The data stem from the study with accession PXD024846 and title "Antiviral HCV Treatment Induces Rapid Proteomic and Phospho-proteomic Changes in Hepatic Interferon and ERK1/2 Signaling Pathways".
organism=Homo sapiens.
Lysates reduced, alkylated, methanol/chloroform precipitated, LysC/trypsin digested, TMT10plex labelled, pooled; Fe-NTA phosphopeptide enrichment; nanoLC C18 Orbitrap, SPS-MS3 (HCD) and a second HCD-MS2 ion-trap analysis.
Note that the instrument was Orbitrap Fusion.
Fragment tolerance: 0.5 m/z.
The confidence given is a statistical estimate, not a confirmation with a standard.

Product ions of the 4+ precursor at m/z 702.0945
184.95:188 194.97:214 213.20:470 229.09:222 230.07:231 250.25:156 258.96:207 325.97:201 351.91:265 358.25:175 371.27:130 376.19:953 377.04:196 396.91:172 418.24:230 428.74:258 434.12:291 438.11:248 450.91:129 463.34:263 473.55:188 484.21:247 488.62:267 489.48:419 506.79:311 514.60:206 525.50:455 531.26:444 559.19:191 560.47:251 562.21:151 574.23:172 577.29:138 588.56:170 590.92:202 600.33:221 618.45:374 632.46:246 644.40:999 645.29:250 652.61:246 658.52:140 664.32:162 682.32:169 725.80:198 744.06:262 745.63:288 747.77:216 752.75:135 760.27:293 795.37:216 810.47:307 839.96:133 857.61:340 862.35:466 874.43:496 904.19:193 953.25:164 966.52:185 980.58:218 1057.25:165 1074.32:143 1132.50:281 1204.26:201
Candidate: [TMT6plex]-TSLITEEEDS[Phospho]TSEVLDEELK[TMT6plex] (confidence 45%); [TMT6plex]-TSLITEEEDSTS[Phospho]EVLDEELK[TMT6plex] (confidence 35%); [TMT6plex]-TSLITEEEDST[Phospho]SEVLDEELK[TMT6plex] (confidence 20%)
The peaks do not settle the modification site.
Source protein: Soluble lamin-associated protein of 75 kDa (FAM169A, Q9Y6X4) | Protein's organism: Homo sapiens | Neutral mass: 2804.349 Da
Fragment ions for the leading candidate: y1 (376.19); y2 (489.48); y3 (618.45); y5 (862.35); y14²⁺ (966.52); b2 (418.24); b3 (531.26); b4 (644.40); b6 (874.43); b8 (1132.50); y3-H2O (600.33); b12-H3PO4²⁺ (752.75); b13-H2O²⁺ (857.61); y1 isotope (377.04); b4 isotope (645.29)